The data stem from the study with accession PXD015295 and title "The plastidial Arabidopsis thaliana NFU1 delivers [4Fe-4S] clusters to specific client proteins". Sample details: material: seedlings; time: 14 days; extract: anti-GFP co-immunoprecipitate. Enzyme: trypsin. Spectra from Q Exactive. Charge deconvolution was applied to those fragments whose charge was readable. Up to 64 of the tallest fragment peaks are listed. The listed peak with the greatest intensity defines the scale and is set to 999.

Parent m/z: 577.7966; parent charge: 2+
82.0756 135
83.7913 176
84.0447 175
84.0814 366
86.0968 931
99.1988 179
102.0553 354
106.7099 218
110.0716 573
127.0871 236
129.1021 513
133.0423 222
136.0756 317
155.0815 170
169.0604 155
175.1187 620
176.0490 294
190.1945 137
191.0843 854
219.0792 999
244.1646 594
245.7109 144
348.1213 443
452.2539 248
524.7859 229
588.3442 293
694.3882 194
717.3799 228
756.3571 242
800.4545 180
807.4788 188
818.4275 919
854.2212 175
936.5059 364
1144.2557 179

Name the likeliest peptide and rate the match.
M(ox)AEILEAHPK
Confidence: confident
Alternatives: none close

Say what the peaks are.
84.0447: imm E-H2O
84.0814: imm K-NH3
86.0968: imm L/I
102.0553: imm E
110.0716: imm H
129.1021: y1-H2O
155.0815: b2-CH4SO
191.0843: a2
219.0792: b2
244.1646: y2
348.1213: b3
452.2539: y4
694.3882: y6
756.3571: b7-H2O
807.4788: y7
936.5059: y8